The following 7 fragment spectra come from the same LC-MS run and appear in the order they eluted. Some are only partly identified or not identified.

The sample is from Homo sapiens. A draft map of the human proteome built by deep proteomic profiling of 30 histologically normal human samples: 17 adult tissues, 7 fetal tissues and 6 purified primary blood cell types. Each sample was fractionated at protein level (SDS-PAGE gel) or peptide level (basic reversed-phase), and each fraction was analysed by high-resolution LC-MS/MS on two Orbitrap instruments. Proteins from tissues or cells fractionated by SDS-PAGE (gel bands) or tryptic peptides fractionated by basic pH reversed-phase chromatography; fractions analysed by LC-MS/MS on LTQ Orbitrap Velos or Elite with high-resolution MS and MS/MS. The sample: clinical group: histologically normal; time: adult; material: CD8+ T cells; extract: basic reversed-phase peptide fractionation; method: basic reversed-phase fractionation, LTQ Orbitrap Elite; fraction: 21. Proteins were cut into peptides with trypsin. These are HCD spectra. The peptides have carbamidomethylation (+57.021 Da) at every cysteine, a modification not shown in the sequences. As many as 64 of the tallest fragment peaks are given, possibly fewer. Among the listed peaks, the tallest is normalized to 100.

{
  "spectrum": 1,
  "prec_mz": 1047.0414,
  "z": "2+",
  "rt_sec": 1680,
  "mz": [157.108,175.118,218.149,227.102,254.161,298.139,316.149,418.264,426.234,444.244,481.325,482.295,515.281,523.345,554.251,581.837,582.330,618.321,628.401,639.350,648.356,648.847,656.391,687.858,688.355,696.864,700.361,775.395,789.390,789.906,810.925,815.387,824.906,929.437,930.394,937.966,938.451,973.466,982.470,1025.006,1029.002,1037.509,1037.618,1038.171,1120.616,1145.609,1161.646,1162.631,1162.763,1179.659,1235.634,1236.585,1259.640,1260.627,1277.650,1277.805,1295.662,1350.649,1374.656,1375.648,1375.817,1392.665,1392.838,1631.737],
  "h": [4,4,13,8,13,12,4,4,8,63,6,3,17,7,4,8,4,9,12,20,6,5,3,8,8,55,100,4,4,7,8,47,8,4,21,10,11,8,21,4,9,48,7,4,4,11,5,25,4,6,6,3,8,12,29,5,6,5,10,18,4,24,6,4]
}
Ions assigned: 218.149 -> y2; 444.244 -> y4; 515.281 -> y5; 700.361 -> y7; 815.387 -> y8; 254.161 -> b2; 523.345 -> b4; 581.837 -> b10^2; 639.350 -> b11^2; 696.864 -> b12^2; 937.966 -> b17^2; 426.234 -> y4-18; 687.858 -> b12-18^2; 688.355 -> b12-17^2; 227.102 -> int(PE); 298.139 -> int(APE); 316.149 -> int(VTD)
Assignment: RPLRPQVVTDDDGQAPEAK isolated at M+1 [fairly high, 90%]

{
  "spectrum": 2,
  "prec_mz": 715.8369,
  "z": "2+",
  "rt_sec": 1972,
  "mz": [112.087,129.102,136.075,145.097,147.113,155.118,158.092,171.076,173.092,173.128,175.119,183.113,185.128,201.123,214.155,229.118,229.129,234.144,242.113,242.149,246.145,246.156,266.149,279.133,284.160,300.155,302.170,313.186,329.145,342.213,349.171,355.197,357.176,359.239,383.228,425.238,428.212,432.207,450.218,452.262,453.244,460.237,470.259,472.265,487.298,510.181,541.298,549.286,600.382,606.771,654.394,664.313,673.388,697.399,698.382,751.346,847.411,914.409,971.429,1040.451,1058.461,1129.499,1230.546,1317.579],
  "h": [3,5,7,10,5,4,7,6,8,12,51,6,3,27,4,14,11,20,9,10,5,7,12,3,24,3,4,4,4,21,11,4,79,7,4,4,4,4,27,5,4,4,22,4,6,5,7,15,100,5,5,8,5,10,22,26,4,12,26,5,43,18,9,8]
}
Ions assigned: 147.113 -> y1; 234.144 -> y2; 349.171 -> y3; 450.218 -> y4; 549.286 -> y5; 664.313 -> y6; 751.346 -> y7; 914.409 -> y8; 971.429 -> y9; 1058.461 -> y10; 1129.499 -> y11; 1230.546 -> y12; 1317.579 -> y13; 201.123 -> b2; 302.170 -> b3; 460.237 -> b5; 129.102 -> y1-18; 432.207 -> y4-18; 1040.451 -> y10-18; 606.771 -> y12-18^2; 183.113 -> b2-18; 284.160 -> b3-18; 355.197 -> b4-18; 173.128 -> a2; 136.075 -> imm(Y)
Assignment: LSTASGYSDVTDSK [high, 99%]

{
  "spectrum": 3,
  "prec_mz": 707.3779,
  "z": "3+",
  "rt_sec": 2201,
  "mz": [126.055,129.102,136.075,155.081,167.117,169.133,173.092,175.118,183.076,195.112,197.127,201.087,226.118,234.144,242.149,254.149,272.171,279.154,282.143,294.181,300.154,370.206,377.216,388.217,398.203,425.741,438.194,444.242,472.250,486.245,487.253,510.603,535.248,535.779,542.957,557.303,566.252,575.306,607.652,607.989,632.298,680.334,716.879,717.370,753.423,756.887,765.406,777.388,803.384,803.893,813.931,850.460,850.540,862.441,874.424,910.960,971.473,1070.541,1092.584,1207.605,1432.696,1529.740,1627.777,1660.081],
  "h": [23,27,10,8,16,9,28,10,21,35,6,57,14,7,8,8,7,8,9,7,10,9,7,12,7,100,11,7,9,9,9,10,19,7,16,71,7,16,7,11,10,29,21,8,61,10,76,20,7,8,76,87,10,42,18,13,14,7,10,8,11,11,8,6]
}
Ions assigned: 175.118 -> y1; 272.171 -> y2; 557.303 -> y5; 279.154 -> y5^2; 753.423 -> y7; 377.216 -> y7^2; 425.741 -> y8^2; 716.879 -> y13^2; 765.406 -> y14^2; 813.931 -> y15^2; 201.087 -> b2; 300.154 -> b3; 756.887 -> y14-17^2; 183.076 -> b2-18; 282.143 -> b3-18; 173.092 -> a2; 167.117 -> int(PP-28); 169.133 -> int(VP-28); 195.112 -> int(PP); 197.127 -> int(VP); 226.118 -> int(PQ); 294.181 -> int(VPP); 680.334 -> int(PPQNN[+0.9840]K)
Assignment: EAVPPPPPQNN[+0.9840]KPPVPSTPR [low, 40%]; or EAVPPPPPQN[+0.9840]NKPPVPSTPR [very low, 35%]; or EAVPPPPPQ[+0.9840]NNKPPVPSTPR [very low, 20%]

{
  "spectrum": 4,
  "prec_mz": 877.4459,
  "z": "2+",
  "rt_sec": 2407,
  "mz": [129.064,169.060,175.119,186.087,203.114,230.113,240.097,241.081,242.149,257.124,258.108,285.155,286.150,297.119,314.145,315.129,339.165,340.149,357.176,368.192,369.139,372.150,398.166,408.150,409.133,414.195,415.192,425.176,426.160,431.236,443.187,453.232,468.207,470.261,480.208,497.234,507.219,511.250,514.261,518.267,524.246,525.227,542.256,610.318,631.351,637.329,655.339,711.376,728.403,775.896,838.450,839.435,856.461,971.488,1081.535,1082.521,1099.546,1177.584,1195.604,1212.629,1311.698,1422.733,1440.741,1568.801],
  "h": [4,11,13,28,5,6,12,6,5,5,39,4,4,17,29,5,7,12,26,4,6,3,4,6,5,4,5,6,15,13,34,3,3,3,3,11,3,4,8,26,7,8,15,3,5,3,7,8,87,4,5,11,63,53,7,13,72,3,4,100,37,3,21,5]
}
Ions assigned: 175.119 -> y1; 431.236 -> y4; 518.267 -> y5; 631.351 -> y6; 728.403 -> y7; 856.461 -> y8; 971.488 -> y9; 1099.546 -> y10; 1212.629 -> y11; 1311.698 -> y12; 1440.741 -> y13; 1568.801 -> y14; 186.087 -> b2; 314.145 -> b3; 443.187 -> b4; 542.256 -> b5; 655.339 -> b6; 711.376 -> y7-17; 838.450 -> y8-18; 839.435 -> y8-17; 1081.535 -> y10-18; 1082.521 -> y10-17; 1195.604 -> y11-17; 1422.733 -> y13-18; 775.896 -> y14-18^2; 169.060 -> b2-17; 297.119 -> b3-17; 425.176 -> b4-18; 426.160 -> b4-17; 524.246 -> b5-18; 525.227 -> b5-17; 637.329 -> b6-18; 286.150 -> a3; 415.192 -> a4; 514.261 -> a5; 129.064 -> int(GA); 230.113 -> int(QE-28); 240.097 -> int(QE-18); 242.149 -> int(LQ); 257.124 -> int(QQ); 258.108 -> int(QE); 339.165 -> int(QEV-18); 357.176 -> int(QEV); 372.150 -> int(QDQ); 470.261 -> int(QEVL)
Assignment: GQQEVLQDQPLSQGAR [high, 99%]

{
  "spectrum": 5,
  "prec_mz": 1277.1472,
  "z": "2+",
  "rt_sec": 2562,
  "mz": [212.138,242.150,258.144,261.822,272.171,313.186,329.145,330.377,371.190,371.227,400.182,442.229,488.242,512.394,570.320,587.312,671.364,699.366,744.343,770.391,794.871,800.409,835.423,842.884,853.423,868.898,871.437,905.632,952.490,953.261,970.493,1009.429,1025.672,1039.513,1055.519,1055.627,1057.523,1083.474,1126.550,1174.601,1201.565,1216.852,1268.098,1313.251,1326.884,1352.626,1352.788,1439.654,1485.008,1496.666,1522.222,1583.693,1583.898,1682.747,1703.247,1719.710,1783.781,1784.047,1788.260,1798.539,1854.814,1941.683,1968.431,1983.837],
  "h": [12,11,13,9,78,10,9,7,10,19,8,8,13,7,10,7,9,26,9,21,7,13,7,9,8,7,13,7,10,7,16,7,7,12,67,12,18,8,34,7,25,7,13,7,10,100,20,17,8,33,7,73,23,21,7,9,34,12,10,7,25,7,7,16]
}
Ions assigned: 272.171 -> y2; 488.242 -> y4; 587.312 -> y5; 800.409 -> y7; 258.144 -> b2; 371.227 -> b3; 570.320 -> b5; 699.366 -> b6; 770.391 -> b7; 871.437 -> b8; 853.423 -> b8-18; 952.490 -> b9-18; 671.364 -> a6
Assignment: KELQAEATVSGSPEAPGTNVVSEPR [fairly high, 90%]

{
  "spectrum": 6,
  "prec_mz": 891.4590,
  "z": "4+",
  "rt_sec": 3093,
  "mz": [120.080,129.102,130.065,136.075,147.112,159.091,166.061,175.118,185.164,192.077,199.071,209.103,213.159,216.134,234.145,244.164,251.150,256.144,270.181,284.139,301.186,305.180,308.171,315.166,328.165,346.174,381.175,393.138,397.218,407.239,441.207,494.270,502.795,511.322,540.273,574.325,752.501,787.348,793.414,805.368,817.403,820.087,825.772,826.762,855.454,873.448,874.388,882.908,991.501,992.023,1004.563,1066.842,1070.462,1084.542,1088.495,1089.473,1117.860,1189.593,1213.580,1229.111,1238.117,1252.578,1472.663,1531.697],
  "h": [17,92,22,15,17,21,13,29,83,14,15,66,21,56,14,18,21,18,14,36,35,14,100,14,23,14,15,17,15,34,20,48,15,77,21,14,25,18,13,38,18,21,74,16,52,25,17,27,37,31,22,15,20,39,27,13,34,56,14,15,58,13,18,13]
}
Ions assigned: 147.112 -> y1; 244.164 -> y2; 301.186 -> y3; 511.322 -> y5; 752.501 -> y7; 502.795 -> y9^2; 793.414 -> y22^3; 825.772 -> y23^3; 805.368 -> b7; 1088.495 -> b9; 129.102 -> y1-18; 328.165 -> int(PTF-18); 346.174 -> int(PTF); 397.218 -> int(PGNK); 494.270 -> int(HDLK); 120.080 -> imm(F); 159.091 -> imm(W)
Assignment: EDSKPTFPWPPGNKPSLHSVNQDHDLKPLGPK [fairly high, 90%]

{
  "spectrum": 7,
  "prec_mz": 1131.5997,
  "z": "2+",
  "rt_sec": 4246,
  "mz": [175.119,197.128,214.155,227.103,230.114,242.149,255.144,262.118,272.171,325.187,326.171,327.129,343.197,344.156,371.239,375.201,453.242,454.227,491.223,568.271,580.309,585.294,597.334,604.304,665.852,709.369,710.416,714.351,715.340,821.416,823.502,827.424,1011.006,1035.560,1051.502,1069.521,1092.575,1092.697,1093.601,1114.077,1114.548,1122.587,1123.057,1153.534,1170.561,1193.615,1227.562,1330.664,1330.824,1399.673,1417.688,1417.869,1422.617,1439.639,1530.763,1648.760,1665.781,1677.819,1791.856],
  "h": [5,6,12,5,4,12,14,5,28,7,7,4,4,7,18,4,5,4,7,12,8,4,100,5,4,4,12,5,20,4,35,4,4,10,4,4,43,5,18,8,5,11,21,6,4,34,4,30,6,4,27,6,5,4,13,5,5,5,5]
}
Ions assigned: 175.119 -> y1; 272.171 -> y2; 371.239 -> y3; 597.334 -> y5; 710.416 -> y6; 823.502 -> y7; 665.852 -> y12^2; 709.369 -> y13^2; 242.149 -> b2; 343.197 -> b3; 585.294 -> b5; 255.144 -> y2-17; 580.309 -> y5-17; 325.187 -> b3-18; 326.171 -> b3-17; 453.242 -> b4-18; 454.227 -> b4-17; 568.271 -> b5-17; 714.351 -> b6-18; 715.340 -> b6-17; 214.155 -> a2; 1122.587 -> p-18^2; 197.128 -> int(VP); 227.103 -> int(PE); 230.114 -> int(TQ); 262.118 -> int(NF); 344.156 -> int(TQN); 375.201 -> int(NFL); 491.223 -> int(TQNF)
Assignment: QLTQNFLSHTGPDLIPEVPR [high, 99%]